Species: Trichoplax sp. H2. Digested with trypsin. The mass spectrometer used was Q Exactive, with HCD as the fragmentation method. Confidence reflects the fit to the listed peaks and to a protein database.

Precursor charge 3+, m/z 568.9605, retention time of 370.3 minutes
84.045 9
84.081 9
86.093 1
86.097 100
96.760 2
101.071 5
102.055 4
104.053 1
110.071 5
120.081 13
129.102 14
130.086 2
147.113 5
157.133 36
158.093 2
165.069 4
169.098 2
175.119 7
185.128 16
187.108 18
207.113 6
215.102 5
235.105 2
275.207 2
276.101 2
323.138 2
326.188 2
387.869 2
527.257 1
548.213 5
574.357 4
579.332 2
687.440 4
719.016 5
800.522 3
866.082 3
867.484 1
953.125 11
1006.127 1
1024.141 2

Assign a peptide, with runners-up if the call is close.
M[+15.9949]QGSQPMEILEAVKK (prob. 99%)

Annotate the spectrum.
147.11 is y1, 275.21 is y2, 574.36 is y5, 687.44 is y6, 800.52 is y7, 579.33 is y10++, 276.10 is b2, 548.21 is b5, 129.10 is y1-H2O, 130.09 is y1-NH3, 84.05 is E-H2O immonium, 84.08 is K-NH3 immonium, 86.10 is L/I immonium, 101.07 is Q immonium, 102.06 is E immonium, 104.05 is M immonium

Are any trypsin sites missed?
1 found, after K14.

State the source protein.
E1 ubiquitin-activating enzyme (TRIADDRAFT_25768, B3RWM5, Trichoplax adhaerens), residues 636 to 650.

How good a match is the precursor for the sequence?
Against the calculated m/z of 568.9602, the error is +0.6 ppm.

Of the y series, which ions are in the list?
y1, y2, y5, y6, y7 and y10.